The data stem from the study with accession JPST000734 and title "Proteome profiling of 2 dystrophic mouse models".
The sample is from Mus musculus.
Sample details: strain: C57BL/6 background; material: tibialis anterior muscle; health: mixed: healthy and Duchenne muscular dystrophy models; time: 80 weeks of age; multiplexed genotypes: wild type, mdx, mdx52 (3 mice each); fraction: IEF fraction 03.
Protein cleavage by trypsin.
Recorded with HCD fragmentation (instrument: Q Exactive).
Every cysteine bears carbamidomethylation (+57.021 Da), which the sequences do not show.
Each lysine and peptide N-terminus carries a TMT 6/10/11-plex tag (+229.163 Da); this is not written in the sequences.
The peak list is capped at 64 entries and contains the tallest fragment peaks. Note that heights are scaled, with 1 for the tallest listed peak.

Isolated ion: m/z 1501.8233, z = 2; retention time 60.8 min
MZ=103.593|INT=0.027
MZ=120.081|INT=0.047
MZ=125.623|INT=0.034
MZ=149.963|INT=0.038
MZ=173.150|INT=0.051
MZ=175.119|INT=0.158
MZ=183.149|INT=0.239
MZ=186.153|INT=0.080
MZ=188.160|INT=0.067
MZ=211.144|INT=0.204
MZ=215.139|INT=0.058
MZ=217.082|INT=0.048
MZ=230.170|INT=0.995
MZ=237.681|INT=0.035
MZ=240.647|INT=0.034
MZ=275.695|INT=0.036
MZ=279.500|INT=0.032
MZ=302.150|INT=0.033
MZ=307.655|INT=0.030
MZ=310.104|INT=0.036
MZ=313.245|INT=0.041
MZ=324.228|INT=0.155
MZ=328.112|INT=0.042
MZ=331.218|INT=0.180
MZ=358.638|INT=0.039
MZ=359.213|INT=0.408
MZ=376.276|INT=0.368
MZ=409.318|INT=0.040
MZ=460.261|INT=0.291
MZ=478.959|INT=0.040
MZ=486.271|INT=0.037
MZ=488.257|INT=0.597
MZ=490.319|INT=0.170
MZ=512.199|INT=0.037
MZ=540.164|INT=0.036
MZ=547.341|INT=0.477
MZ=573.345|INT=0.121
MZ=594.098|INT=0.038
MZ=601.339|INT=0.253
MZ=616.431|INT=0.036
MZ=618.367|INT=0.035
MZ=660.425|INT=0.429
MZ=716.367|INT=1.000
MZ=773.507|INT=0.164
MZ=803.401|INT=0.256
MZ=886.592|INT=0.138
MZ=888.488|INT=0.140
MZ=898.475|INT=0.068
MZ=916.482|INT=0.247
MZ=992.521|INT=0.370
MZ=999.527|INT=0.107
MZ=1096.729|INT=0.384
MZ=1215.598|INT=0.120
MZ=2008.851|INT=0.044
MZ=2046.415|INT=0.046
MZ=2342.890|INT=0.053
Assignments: b4 (716.367), intact tag (230.170), b2 (488.257), y3 (547.341), y4 (660.425), b1 (359.213), y8 (1096.729), y1 (376.276), a2 (460.261), b5 (803.401), b3 (601.339), b6 (916.482), internal PI-CO (183.149), internal PI (211.144), a1 (331.218), y2 (490.319), y5 (773.507), internal PIL (324.228), a6 (888.488), y6 (886.592), a3 (573.345), b9-CH4SO (1215.598), b7-CH4SO (999.527), b6-H2O (898.475), internal TI (215.139), internal TD (217.082)
Candidate: EELDSLM(ox)TDETIANVPILILGNK (confident)
Mods: oxidation on M7 | Formula: C126[13C]8H226N28[15N]2O44S | Precursor mass error: +0.7 ppm | Cleavages seen: 13 of 22 | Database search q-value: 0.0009 | Organism: Mus musculus | Observed mass: 3001.632 Da | Order taken from the database: M7-V15, P16-I17